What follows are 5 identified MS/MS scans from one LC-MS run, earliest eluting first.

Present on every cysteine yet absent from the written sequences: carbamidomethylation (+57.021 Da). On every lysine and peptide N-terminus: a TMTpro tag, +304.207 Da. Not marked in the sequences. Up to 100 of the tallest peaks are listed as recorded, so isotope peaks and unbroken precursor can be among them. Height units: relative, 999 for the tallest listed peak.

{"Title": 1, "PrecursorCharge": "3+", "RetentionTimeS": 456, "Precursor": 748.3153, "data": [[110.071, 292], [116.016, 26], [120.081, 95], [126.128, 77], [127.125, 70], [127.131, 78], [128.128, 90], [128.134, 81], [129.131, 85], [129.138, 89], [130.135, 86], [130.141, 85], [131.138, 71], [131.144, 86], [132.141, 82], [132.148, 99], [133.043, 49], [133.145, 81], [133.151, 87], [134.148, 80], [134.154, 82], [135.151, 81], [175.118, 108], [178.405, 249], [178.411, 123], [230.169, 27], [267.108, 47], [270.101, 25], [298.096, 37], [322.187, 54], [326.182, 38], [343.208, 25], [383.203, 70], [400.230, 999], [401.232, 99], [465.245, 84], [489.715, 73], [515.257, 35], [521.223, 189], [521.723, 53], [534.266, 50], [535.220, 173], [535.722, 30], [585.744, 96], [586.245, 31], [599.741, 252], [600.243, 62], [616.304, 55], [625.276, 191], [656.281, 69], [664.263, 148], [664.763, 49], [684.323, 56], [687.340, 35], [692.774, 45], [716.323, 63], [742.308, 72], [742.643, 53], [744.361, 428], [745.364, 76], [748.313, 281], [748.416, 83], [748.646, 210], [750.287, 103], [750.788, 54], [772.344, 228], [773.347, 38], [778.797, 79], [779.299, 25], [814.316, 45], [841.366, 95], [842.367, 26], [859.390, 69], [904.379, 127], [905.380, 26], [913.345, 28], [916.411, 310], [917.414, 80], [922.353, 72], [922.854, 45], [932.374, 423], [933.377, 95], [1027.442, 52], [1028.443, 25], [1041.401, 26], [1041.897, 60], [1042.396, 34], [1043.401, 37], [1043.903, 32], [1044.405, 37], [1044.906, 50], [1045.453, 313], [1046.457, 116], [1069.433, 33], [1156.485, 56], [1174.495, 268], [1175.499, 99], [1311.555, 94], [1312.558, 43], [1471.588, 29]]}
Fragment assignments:
175.118 → y1 +R
343.208 → y3 +PA
400.230 → y4 +G
515.257 → y5 +D
616.304 → y6 +T
687.340 → y7 +A
744.361 → y8 +G
859.390 → y9 +D
916.411 → y10 +G
1045.453 → y11 +E
1174.495 → y12 +E
1311.555 → y13 +H
656.281 → y13++
1471.588 → y14 +C
465.245 → b1 +C
625.276 → b2 +C
772.344 → b3 +F
932.374 → b4 +C
1069.433 → b5 +H
535.220 → b5++
599.741 → b6++ +E
664.263 → b7++ +E
692.774 → b8++ +G
750.287 → b9++ +D
778.797 → b10++ +G
814.316 → b11++ +A
922.353 → b13++ +TD
326.182 → y3-NH3
383.203 → y4-NH3
1027.442 → y11-H2O
1156.485 → y12-H2O
913.345 → b13-H2O++
904.379 → a4
742.308 → p-H2O+++
748.313 → p+++
267.108 → int HE
270.101 → int CH-CO
298.096 → int CH
110.071 → imm H
120.081 → imm F
133.043 → imm C(cam)
126.128 → reporter ion
127.125 → reporter ion
127.131 → reporter ion
128.128 → reporter ion
128.134 → reporter ion
129.131 → reporter ion
129.138 → reporter ion
130.135 → reporter ion
130.141 → reporter ion
131.138 → reporter ion
131.144 → reporter ion
132.141 → reporter ion
132.148 → reporter ion
133.145 → reporter ion
133.151 → reporter ion
134.148 → reporter ion
134.154 → reporter ion
135.151 → reporter ion
401.232 → y4 13C
535.722 → b5++ 13C
600.243 → b6++ 13C
664.763 → b7++ 13C
742.643 → p-H2O+++ 13C
745.364 → y8 13C
748.646 → p+++ 13C
750.788 → b9++ 13C
773.347 → b3 13C
779.299 → b10++ 13C
905.380 → a4 13C
917.414 → y10 13C
922.854 → b13++ 13C
933.377 → b4 13C
1028.443 → y11-H2O 13C
1046.457 → y11 13C
1175.499 → y12 13C
1312.558 → y13 13C
Interpretation: CCFCHEEGDGATDGPAR, probability 99%
Molecular formula: C83[13C]7H136N26[15N]2O33S3 | Calculated monoisotopic mass: 2241.9162 Da | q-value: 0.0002

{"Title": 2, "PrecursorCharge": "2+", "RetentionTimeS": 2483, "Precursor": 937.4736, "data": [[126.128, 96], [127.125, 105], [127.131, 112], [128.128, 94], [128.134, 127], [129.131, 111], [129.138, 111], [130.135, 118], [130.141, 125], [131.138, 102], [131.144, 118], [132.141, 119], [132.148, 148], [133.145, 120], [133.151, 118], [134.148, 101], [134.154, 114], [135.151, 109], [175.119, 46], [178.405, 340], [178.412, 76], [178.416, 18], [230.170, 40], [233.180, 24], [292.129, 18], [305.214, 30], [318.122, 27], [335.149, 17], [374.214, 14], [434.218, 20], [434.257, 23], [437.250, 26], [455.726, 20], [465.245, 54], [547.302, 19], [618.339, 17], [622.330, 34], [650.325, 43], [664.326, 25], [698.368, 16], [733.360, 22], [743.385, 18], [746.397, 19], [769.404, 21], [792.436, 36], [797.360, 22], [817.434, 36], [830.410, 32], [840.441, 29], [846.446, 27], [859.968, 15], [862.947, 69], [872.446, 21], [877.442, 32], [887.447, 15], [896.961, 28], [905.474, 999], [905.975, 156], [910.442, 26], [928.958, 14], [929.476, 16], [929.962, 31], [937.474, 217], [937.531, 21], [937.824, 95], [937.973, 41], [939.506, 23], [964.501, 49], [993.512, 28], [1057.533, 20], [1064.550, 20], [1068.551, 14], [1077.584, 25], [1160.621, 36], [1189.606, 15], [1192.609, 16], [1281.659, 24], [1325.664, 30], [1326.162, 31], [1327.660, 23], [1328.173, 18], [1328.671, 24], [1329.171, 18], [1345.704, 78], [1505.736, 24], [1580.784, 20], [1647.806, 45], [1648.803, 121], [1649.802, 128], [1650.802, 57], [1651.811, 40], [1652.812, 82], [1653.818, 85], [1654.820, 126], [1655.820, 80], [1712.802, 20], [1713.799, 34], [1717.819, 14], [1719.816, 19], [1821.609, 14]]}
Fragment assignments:
175.119 → y1 +R
335.149 → y2 +C
434.218 → y3 +V
547.302 → y4 +L
618.339 → y5 +A
746.397 → y6 +Q
817.434 → y7 +A
964.501 → y8 +F
1077.584 → y9 +I
465.245 → b1 +C
650.325 → b3 +GQ
797.360 → b4 +M[Oxidation]
910.442 → b5 +I
318.122 → y2-NH3
1160.621 → y10-CH4SO
1345.704 → y12-CH4SO
733.360 → b4-CH4SO
846.446 → b5-CH4SO
993.512 → b6-CH4SO
1064.550 → b7-CH4SO
1192.609 → b8-CH4SO
437.250 → a1
622.330 → a3
905.474 → p-CH4SO++
928.958 → p-NH3++
937.474 → p++
305.214 → whole tag
126.128 → reporter ion
127.125 → reporter ion
127.131 → reporter ion
128.128 → reporter ion
128.134 → reporter ion
129.131 → reporter ion
129.138 → reporter ion
130.135 → reporter ion
130.141 → reporter ion
131.138 → reporter ion
131.144 → reporter ion
132.141 → reporter ion
132.148 → reporter ion
133.145 → reporter ion
133.151 → reporter ion
134.148 → reporter ion
134.154 → reporter ion
135.151 → reporter ion
905.975 → p-CH4SO++ 13C
937.973 → p++ 13C
Interpretation: CGQM[Oxidation]IFAQALVCR, probability 99%
Molecular formula: C73[13C]7H133N21[15N]2O22S3 | Calculated monoisotopic mass: 1872.9333 Da | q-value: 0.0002

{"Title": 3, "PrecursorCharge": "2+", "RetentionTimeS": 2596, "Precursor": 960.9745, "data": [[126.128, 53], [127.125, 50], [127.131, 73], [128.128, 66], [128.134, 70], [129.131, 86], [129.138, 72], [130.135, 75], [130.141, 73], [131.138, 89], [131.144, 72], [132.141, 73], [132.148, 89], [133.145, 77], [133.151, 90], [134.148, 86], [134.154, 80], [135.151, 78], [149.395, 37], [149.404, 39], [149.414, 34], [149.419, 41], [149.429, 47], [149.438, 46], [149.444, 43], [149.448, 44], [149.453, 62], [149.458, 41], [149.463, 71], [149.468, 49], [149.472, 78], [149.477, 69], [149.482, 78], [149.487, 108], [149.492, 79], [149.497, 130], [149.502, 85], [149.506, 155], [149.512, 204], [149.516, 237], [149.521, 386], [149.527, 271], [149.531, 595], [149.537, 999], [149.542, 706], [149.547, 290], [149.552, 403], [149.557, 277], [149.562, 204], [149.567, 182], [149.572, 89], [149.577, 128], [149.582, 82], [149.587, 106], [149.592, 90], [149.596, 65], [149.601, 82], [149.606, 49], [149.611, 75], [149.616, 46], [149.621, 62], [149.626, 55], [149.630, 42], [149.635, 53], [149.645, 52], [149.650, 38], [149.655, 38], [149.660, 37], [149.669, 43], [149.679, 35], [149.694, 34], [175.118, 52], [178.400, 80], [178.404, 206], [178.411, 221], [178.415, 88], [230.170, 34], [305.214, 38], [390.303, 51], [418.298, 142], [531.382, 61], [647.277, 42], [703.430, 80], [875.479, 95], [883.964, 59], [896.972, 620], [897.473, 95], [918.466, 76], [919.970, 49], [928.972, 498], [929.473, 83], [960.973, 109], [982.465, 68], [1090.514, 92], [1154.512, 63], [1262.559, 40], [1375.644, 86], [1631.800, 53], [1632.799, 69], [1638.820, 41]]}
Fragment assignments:
175.118 → y1 +R
418.298 → b1 +L
531.382 → b2 +L
703.430 → b4 +GD
875.479 → b6 +GD
982.465 → y8-CH4SO
1154.512 → y10-CH4SO
390.303 → a1
928.972 → p-CH4SO++
960.973 → p++
305.214 → whole tag
126.128 → reporter ion
127.125 → reporter ion
127.131 → reporter ion
128.128 → reporter ion
128.134 → reporter ion
129.131 → reporter ion
129.138 → reporter ion
130.135 → reporter ion
130.141 → reporter ion
131.138 → reporter ion
131.144 → reporter ion
132.141 → reporter ion
132.148 → reporter ion
133.145 → reporter ion
133.151 → reporter ion
134.148 → reporter ion
134.154 → reporter ion
135.151 → reporter ion
929.473 → p-CH4SO++ 13C
Interpretation: LLGDGDLM[Oxidation]M[Oxidation]TSFER, probability 90%
Molecular formula: C75[13C]7H134N18[15N]2O28S2 | Calculated monoisotopic mass: 1919.9293 Da | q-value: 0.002

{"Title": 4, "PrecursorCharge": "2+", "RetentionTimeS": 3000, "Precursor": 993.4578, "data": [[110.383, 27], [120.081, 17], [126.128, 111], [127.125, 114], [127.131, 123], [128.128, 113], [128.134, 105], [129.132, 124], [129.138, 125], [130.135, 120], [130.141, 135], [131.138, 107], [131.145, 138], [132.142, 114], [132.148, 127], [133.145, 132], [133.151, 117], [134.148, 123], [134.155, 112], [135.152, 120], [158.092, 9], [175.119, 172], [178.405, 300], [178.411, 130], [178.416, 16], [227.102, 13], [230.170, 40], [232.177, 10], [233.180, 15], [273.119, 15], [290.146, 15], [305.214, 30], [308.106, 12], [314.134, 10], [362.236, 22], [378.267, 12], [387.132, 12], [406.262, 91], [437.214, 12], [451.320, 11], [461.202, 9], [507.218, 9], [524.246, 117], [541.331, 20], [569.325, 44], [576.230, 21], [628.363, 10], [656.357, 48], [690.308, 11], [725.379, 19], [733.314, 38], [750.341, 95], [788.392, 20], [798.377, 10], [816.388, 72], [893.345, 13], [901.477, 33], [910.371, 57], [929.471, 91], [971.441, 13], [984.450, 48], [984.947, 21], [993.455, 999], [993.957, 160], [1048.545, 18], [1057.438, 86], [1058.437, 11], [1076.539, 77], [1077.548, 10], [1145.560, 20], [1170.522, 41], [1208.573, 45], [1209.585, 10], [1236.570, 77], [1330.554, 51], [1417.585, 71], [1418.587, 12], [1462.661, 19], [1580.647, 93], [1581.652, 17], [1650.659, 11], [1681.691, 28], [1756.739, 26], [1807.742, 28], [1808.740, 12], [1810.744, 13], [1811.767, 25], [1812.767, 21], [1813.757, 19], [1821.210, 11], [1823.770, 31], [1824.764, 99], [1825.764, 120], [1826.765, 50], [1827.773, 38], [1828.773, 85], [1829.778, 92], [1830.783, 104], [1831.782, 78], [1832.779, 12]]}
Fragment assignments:
175.119 → y1 +R
290.146 → y2 +D
437.214 → y3 +F
524.246 → y4 +S
750.341 → y6 +PE
910.371 → y7 +C
1057.438 → y8 +F
1170.522 → y9 +I
1330.554 → y10 +C
1417.585 → y11 +S
1580.647 → y12 +Y
406.262 → b1 +T
569.325 → b2 +Y
656.357 → b3 +S
816.388 → b4 +C
929.471 → b5 +I
1076.539 → b6 +F
1236.570 → b7 +C
1462.661 → b9 +PE
158.092 → y1-NH3
273.119 → y2-NH3
507.218 → y4-NH3
733.314 → y6-NH3
893.345 → y7-NH3
798.377 → b4-H2O
378.267 → a1
541.331 → a2
628.363 → a3
788.392 → a4
901.477 → a5
1048.545 → a6
1208.573 → a7
984.450 → p-H2O++
993.455 → p++
227.102 → int PE
308.106 → int FC
314.134 → int PES
387.132 → int CPE
461.202 → int PESF
576.230 → int PESFD
120.081 → imm F
305.214 → whole tag
126.128 → reporter ion
127.125 → reporter ion
127.131 → reporter ion
128.128 → reporter ion
128.134 → reporter ion
129.132 → reporter ion
129.138 → reporter ion
130.135 → reporter ion
130.141 → reporter ion
131.138 → reporter ion
131.145 → reporter ion
132.142 → reporter ion
132.148 → reporter ion
133.145 → reporter ion
133.151 → reporter ion
134.148 → reporter ion
134.155 → reporter ion
135.152 → reporter ion
984.947 → p-H2O++ 13C
993.957 → p++ 13C
1058.437 → y8 13C
1077.548 → b6 13C
1209.585 → a7 13C
1418.587 → y11 13C
1581.652 → y12 13C
Interpretation: TYSCIFCPESFDR, probability 99%
Molecular formula: C81[13C]7H129N19[15N]2O27S2 | Calculated monoisotopic mass: 1984.8984 Da | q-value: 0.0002

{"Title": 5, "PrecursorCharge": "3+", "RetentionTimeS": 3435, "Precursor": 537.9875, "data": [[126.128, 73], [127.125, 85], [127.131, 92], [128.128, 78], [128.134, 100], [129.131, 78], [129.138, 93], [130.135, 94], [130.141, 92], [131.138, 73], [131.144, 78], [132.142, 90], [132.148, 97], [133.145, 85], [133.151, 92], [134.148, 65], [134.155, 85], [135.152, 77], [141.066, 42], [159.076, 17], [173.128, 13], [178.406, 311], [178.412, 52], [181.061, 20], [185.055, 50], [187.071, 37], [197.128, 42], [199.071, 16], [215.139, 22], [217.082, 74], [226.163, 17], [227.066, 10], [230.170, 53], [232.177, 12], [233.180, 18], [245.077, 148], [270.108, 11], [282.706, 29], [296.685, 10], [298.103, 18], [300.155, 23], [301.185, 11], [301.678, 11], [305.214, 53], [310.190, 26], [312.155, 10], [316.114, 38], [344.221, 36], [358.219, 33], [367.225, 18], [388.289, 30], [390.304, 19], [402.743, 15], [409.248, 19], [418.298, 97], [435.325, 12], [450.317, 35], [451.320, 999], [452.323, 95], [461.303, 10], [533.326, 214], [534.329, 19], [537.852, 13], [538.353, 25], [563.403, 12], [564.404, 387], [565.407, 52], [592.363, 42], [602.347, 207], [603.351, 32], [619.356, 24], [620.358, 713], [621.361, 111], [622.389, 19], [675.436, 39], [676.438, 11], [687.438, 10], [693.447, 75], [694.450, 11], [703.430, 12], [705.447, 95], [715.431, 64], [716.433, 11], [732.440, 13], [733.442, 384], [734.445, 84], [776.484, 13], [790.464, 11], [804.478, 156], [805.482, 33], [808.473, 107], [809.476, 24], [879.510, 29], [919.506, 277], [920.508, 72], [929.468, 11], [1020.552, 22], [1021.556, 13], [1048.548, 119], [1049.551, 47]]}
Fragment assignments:
451.320 → y1 +K
226.163 → y1++
564.404 → y2 +L
282.706 → y2++
693.447 → y3 +E
808.473 → y4 +D
879.510 → y5 +A
418.298 → b1 +L
533.326 → b2 +D
620.358 → b3 +S
733.442 → b4 +L
804.478 → b5 +A
919.506 → b6 +D
1048.548 → b7 +E
675.436 → y3-H2O
790.464 → y4-H2O
602.347 → b3-H2O
715.431 → b4-H2O
390.304 → a1
592.363 → a3
705.447 → a4
776.484 → a5
1020.552 → a7
159.076 → int AD-CO
187.071 → int AD
217.082 → int DE-CO
227.066 → int DE-H2O
245.077 → int DE
298.103 → int ADE-H2O
300.155 → int LAD
316.114 → int ADE
305.214 → whole tag
126.128 → reporter ion
127.125 → reporter ion
127.131 → reporter ion
128.128 → reporter ion
128.134 → reporter ion
129.131 → reporter ion
129.138 → reporter ion
130.135 → reporter ion
130.141 → reporter ion
131.138 → reporter ion
131.144 → reporter ion
132.142 → reporter ion
132.148 → reporter ion
133.145 → reporter ion
133.151 → reporter ion
134.148 → reporter ion
134.155 → reporter ion
135.152 → reporter ion
452.323 → y1 13C
534.329 → b2 13C
565.407 → y2 13C
603.351 → b3-H2O 13C
621.361 → b3 13C
676.438 → y3-H2O 13C
694.450 → y3 13C
716.433 → b4-H2O 13C
734.445 → b4 13C
805.482 → b5 13C
809.476 → y4 13C
920.508 → b6 13C
1021.556 → a7 13C
1049.551 → b7 13C
Interpretation: LDSLADELK, probability 99%
Molecular formula: C59[13C]14H124N12[15N]4O23 | Calculated monoisotopic mass: 1610.9376 Da | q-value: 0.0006

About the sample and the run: Biological source: Homo sapiens. The proteins underwent trypsin digestion. The measurements used Orbitrap Fusion Lumos as the mass spectrometer and HCD for fragmentation.